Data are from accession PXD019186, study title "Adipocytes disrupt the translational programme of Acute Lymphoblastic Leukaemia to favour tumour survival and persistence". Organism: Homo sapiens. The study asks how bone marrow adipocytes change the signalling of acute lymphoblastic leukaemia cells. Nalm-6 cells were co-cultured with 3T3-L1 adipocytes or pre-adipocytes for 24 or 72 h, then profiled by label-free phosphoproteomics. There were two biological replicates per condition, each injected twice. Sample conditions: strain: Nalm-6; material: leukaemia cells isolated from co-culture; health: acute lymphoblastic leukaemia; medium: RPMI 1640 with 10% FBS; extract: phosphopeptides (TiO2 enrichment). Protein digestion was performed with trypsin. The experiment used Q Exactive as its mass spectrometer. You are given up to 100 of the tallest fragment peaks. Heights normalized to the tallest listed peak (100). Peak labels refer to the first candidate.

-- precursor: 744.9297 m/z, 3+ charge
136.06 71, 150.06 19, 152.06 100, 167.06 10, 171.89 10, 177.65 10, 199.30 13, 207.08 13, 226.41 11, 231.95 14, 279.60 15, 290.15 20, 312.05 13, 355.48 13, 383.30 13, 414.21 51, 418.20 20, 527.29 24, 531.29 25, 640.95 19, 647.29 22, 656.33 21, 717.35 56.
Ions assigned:
y2+ +DR 290.15
y3+ +Q 418.20
y4+ +L 531.29
y6+ +GE 717.35
b3+ +RQE 414.21
b4+ +I 527.29
b5+ +E 656.33
Peptide candidates:
1. RQEIES[Phospho]DS[Phospho]ES[Phospho]DGELQDR (very likely)
Precursor mass error: +0.7 ppm; Cleavages seen: 7 of 16; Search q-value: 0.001; Order not fixed by the main ion series: R1-E3, S6-D11, G12-E13, D16-R17